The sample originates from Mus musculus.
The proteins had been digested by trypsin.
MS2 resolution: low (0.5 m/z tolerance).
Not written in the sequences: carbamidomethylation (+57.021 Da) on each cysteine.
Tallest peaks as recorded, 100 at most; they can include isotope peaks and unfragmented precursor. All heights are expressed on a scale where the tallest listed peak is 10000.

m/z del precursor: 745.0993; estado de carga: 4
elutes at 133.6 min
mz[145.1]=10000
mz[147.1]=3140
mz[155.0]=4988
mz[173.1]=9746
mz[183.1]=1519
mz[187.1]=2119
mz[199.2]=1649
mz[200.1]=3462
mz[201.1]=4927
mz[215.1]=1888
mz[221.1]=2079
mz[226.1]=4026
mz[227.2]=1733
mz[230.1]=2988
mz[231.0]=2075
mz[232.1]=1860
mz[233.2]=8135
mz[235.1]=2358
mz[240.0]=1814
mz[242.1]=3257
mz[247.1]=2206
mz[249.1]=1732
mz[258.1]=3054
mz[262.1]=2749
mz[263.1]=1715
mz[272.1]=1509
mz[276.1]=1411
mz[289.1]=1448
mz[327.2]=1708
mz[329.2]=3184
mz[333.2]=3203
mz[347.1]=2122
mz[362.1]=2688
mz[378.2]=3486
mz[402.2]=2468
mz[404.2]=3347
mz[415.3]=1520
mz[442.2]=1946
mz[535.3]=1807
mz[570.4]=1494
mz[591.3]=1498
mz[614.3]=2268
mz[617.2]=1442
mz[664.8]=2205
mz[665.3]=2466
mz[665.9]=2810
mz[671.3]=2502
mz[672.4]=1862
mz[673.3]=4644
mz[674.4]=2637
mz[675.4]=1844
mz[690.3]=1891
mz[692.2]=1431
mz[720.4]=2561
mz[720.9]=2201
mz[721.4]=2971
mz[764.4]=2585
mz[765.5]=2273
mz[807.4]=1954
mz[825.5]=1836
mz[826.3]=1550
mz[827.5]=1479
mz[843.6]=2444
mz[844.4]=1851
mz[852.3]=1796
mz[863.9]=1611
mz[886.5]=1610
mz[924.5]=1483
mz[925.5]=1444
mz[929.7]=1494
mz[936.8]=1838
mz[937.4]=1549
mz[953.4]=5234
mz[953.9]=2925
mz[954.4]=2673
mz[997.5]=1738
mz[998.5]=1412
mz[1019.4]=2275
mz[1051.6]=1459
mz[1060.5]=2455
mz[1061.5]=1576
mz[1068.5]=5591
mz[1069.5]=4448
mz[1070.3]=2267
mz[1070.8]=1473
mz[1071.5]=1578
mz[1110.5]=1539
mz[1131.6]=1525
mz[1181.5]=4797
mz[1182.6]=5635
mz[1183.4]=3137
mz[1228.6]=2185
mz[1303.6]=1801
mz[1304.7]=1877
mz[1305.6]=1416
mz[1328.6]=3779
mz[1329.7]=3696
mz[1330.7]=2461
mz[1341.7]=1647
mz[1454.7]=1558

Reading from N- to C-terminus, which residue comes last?
It is lysine (K).

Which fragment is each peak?
145.1 -> a2; 147.1 -> y1; 155.0 -> b2-H2O; 173.1 -> b2; 226.1 -> b3-H2O; 262.1 -> y2; 333.2 -> y3; 404.2 -> y4; 614.3 -> b6; 664.8 -> y11++; 692.2 -> y6; 764.4 -> y13++; 825.5 -> b8-H2O or b15++; 843.6 -> b8; 852.3 -> y7; 924.5 -> b9-H2O; 953.4 -> y8; 1068.5 -> y9; 1069.5 -> y9 M+1; 1181.5 -> y10; 1182.6 -> y20++; 1303.6 -> b12; 1328.6 -> y11; 1329.7 -> y11 M+1

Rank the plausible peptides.
#1 ATAEQLKTVMDDFAQFLDTCCKAADK (99%)